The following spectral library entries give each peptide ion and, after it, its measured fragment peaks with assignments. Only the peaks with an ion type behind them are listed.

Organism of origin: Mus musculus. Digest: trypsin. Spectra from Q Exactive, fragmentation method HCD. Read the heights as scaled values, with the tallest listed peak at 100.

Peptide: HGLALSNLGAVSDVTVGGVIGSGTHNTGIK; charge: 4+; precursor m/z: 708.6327
m=302.1353 i=14 = VSD internal | m=338.1829 i=12 = b7-H2O++ | m=379.2094 i=19 = b4 | m=403.1822 i=14 = SDVT internal | m=403.7301 i=26 = b8++ |
m=432.2409 i=48 = b9++ | m=467.7602 i=20 = b10++ | m=492.2942 i=28 = b5 | m=542.7924 i=13 = y11++ | m=561.3157 i=19 = b6-H2O |
m=579.3251 i=12 = b6 | m=649.3478 i=43 = y14++ | m=675.3595 i=17 = b7-H2O | m=693.3687 i=100 = b7 | m=698.8818 i=26 = y15++ |
m=749.4060 i=43 = y16++ | m=798.9388 i=17 = y17++ | m=806.4537 i=23 = b8 | m=827.4376 i=15 = y8 | m=846.4500 i=11 = b9-NH3 |
m=856.4531 i=19 = y18++ | m=863.4752 i=40 = b9 | m=899.9695 i=60 = y19++ | m=914.4705 i=18 = y9 | m=917.4943 i=12 = b10-NH3 |
m=934.5126 i=86 = b10 | m=949.5051 i=22 = y20++ | m=971.4919 i=83 = y10 | m=1013.5373 i=27 = y22++ | m=1033.5754 i=12 = b11 |
m=1084.5764 i=55 = y11 | m=1235.6472 i=12 = b13 | m=1240.6683 i=19 = y13 | m=1297.6891 i=69 = y14 | m=1396.7606 i=15 = y15
How sure: high